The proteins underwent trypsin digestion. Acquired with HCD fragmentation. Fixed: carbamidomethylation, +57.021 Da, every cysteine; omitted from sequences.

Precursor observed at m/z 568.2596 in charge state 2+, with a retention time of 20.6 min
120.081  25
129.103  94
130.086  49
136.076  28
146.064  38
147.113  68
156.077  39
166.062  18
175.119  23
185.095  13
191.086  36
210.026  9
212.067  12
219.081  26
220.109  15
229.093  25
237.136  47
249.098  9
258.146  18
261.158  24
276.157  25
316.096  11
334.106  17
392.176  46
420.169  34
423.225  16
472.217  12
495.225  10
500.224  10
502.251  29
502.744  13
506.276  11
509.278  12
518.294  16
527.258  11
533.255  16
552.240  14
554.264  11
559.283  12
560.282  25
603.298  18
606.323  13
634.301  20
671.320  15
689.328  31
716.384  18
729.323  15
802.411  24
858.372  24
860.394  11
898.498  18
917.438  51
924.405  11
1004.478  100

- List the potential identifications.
  MSDLEHFEK
Conf.: firm

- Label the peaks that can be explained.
  y8	1004.478
y1-H2O	129.103
y1	147.113
y7	917.438
y1-NH3	130.086
a2	191.086
y5	689.328
b2	219.081
y4	560.282
imm F	120.081
y2	276.157
y6	802.411
y2-H2O	258.146
b3	334.106
y3	423.225
y5-H2O	671.320
y8(2+)	502.744
b3-H2O	316.096
internal-DLEH	495.225

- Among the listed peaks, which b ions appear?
  b2 and b3.